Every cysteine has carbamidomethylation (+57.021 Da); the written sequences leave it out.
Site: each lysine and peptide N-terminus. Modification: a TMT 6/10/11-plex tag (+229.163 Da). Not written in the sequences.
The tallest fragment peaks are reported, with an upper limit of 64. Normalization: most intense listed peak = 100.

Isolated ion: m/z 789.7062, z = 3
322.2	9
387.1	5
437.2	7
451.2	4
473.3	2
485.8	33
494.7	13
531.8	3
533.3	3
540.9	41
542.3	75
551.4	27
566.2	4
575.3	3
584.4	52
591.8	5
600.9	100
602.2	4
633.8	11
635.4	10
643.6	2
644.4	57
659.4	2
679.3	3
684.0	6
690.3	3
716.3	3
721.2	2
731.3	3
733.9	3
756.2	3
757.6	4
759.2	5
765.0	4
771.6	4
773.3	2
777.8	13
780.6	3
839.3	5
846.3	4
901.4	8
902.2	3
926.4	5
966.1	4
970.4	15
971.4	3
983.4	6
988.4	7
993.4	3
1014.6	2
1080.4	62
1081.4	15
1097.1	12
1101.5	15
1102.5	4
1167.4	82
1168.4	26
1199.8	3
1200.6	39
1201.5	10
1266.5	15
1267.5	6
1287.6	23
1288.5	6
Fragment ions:
y2	322.2
y3	437.2
y4	566.2
y5	679.3
y6	839.3
y7	926.4
y8	983.4
y9	1080.4
y9++	540.9
y10	1167.4
y10++	584.4
y11	1266.5
y11++	633.8
y12++	690.3
y13++	733.9
b3	473.3
b4	602.2
b5	659.4
b6	716.3
b7	773.3
b8	901.4
b9	988.4
b9++	494.7
b10	1101.5
b10++	551.4
b11	1200.6
b11++	600.9
b12	1287.6
b12++	644.4
b15++	765.0
b20++	1097.1
b9-H2O	970.4
b10-H2O++	542.3
b11-H2O++	591.8
b12-H2O++	635.4
y9 M+1	1081.4
b10 M+1	1102.5
y10 M+1	1168.4
b11 M+1	1201.5
y11 M+1	1267.5
b12 M+1	1288.5
Peptide call: AGDEGGGQSLVSPGSCLEDFR, confident
Monoisotopic mass: 2366.1011 Da | Intensity explained: 87% | Backbone bonds with an ion: 18 of 20 | From protein: Collagen alpha-2(IV) chain (COL4A2, P08572) | Measured neutral mass: 2366.097 Da | Peptide ends: one end was not made by the enzyme | Order taken from the database: A1-D3

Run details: Sample organism: Homo sapiens. Protease for the digest: trypsin. Mass spectrometer: Orbitrap Fusion. Fragmentation method: CID. Low-resolution MS/MS; allow 0.5 m/z on fragment masses.